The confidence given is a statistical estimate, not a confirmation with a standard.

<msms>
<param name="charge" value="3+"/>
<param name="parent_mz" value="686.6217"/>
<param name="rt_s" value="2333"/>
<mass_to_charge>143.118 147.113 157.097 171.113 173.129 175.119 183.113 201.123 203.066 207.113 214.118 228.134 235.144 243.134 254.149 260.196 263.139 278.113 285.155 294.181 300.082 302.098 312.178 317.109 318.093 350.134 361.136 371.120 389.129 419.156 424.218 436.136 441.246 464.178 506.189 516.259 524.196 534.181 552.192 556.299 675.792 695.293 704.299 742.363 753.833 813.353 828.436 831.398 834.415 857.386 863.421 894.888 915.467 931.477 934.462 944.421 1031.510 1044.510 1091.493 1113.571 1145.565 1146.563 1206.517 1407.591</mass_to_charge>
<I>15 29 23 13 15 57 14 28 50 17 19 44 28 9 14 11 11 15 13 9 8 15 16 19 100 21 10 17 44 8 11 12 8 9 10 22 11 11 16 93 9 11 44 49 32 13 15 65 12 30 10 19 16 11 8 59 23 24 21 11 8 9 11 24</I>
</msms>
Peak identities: y1 at 175.119 | y2 at 312.178 | y4 at 556.299 | y6 at 742.363 | y7 at 857.386 | y8 at 944.421 | y9 at 1091.493 | y10 at 1206.517 | y12++ at 675.792 | y13 at 1407.591 | y13++ at 704.299 | y14++ at 753.833 | b2 at 203.066 | b3 at 318.093 | b4 at 389.129 | b5 at 552.192 | y13-H2O++ at 695.293 | b3-H2O at 300.082 | b4-H2O at 371.120 | b5-H2O at 534.181 | a4 at 361.136 | a5 at 524.196 | int(VG) at 157.097 | int(VGG) at 214.118 | int(YV-CO) at 235.144 | int(YV) at 263.139 | int(DDA) at 302.098 | int(GGSD) at 317.109 | int(DAY) at 350.134
First choice: SDDAYVGGSDFSDGEPFHR - 99%
Molecular formula: C88H120N24O34 | Error: +1.6 ppm | Bonds covered: 14 of 18 | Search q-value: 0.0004 | Residues the ladder does not order: S1-D2, G8-S9, G14-E15, P16-F17

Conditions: Protein digestion was performed with trypsin. The peptides were measured on Q Exactive HF.